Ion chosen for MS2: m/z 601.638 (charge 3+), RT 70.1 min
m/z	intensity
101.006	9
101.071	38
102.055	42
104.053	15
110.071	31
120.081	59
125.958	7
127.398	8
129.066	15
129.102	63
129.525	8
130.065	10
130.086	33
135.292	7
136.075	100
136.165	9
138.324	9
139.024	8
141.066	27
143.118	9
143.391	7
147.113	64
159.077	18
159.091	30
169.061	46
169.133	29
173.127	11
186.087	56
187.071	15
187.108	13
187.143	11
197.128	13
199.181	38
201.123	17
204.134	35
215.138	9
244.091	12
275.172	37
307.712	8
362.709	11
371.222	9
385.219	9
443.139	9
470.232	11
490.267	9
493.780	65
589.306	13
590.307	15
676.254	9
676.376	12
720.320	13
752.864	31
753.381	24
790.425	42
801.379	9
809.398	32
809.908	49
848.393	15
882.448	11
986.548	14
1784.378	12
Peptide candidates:
1) GQLSRQVADQMWQAGK - high, 99%
Modified residues: none
Theoretical neutral mass: 1801.8894 Da
Cleavages seen: 8 of 15
Measured neutral mass: 1801.892 Da
Order taken from the database: G1-Q2, S4-V7, A8-D9, Q10-M11, W12-Q13
Peak identities: Q immonium (101.07) | M immonium (104.05) | y1-H2O (129.10) | y1-NH3 (130.09) | y1 (147.11) | W immonium (159.09) | b2-NH3 (169.06) | b2 (186.09) | y2-NH3 (187.11) | y2 (204.13) | y3 (275.17) | b7^2+ (385.22) | y5 (589.31) | y13^2+ (752.86) | y14^2+ (809.40) | y7 (848.39)

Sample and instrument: Sample species: Homo sapiens. Conditions of this sample: method: Q Exactive, LC-MS/MS. For digestion, trypsin was used. Fragmentation: HCD.